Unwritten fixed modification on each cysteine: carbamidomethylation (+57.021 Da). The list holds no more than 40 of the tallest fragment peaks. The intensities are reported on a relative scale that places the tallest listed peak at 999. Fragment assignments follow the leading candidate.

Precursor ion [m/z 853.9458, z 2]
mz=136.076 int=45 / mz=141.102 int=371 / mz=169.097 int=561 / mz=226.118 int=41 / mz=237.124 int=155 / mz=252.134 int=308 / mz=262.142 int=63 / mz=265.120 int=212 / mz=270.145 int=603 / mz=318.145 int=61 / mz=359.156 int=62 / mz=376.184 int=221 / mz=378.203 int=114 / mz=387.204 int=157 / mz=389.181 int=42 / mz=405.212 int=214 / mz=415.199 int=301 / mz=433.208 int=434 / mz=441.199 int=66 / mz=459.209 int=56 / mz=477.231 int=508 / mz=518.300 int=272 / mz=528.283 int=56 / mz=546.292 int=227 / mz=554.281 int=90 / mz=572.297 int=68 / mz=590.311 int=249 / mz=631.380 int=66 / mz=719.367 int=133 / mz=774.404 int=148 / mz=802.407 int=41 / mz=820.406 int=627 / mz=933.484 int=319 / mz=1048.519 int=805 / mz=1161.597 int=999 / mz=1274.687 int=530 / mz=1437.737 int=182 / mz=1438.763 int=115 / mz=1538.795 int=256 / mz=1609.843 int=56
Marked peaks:
136.076: Imm-Y
141.102: a2
169.097: b2
237.124: TY-CO internal
252.134: b3-H2O
262.142: y2
265.120: TY internal
270.145: b3
359.156: y3-NH3
376.184: y3
378.203: TYL internal
405.212: a4
415.199: b4-H2O
433.208: b4
459.209: DITE internal
477.231: y4
518.300: a5
528.283: b5-H2O
546.292: b5
572.297: y5-H2O
590.311: y5
719.367: y6
774.404: b7
802.407: y7-H2O
820.406: y7
933.484: y8
1048.519: y9
1161.597: y10
1274.687: y11
1437.737: y12
1538.795: y13
1609.843: y14
Suggested sequence: PATYLLDITELTNDK (almost certain)
Modified residues: none | Formula: C76H123N17O27 | Calculated mass: 1705.8774 Da | Error: -0.2 ppm | Bonds covered: 13 of 14 | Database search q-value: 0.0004 | Protein match: Sortilin-related receptor (LOC113495973, A0A7E5VR08) | Position in protein: 2099-2113 | Taxon: Trichoplusia ni | Order not shown by the fragments: D14-K15

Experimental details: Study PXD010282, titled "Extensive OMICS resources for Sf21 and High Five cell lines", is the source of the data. Organisms in this study: Spodoptera frugiperda and Trichoplusia ni. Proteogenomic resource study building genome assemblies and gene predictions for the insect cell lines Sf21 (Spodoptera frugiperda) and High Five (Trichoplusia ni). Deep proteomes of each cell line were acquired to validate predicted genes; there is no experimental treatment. The digestion used trypsin. Where isotope peaks gave a fragment's charge, it was converted to its singly charged m/z.